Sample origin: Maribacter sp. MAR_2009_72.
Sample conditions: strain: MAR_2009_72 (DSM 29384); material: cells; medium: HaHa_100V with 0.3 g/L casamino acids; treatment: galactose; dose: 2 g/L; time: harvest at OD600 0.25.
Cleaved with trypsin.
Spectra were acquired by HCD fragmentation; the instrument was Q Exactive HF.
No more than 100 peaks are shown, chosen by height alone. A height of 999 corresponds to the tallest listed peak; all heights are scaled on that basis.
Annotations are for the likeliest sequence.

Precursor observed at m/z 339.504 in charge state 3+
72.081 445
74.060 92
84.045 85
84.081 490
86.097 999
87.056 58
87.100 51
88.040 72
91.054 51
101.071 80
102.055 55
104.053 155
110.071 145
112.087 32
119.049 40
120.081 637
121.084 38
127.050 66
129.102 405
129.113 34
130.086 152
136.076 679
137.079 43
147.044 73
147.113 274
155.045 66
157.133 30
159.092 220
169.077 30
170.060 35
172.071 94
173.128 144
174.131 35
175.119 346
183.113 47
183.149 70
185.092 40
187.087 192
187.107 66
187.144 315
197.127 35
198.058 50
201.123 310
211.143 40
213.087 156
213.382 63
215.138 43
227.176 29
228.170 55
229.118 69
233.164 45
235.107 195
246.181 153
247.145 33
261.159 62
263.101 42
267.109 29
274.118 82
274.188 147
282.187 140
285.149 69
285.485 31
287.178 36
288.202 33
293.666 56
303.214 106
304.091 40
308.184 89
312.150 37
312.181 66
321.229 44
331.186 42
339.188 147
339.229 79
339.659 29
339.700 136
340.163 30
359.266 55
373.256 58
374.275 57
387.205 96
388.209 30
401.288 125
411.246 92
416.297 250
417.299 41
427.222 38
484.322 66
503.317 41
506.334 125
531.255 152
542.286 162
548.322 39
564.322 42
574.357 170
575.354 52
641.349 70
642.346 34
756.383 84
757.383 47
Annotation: 175.12 y1 +R, 312.18 y2 +H, 411.25 y3 +V, 542.29 y4 +M, 641.35 y5 +V, 756.38 y6 +D, 427.22 y7^2 +P, 285.15 y7^3, 72.08 imm(V), 88.04 imm(D), 104.05 imm(M), 110.07 imm(H), 112.09 imm(R-NH3), 129.11 imm(R), 136.08 imm(Y), 137.08 imm(Y) iso1, 285.49 y7^3 iso1, 757.38 y6 iso1
Potential peptides:
* YPDVMVHR 99%
Cleavages seen: 7 of 7
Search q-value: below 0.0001
Order taken from the database: none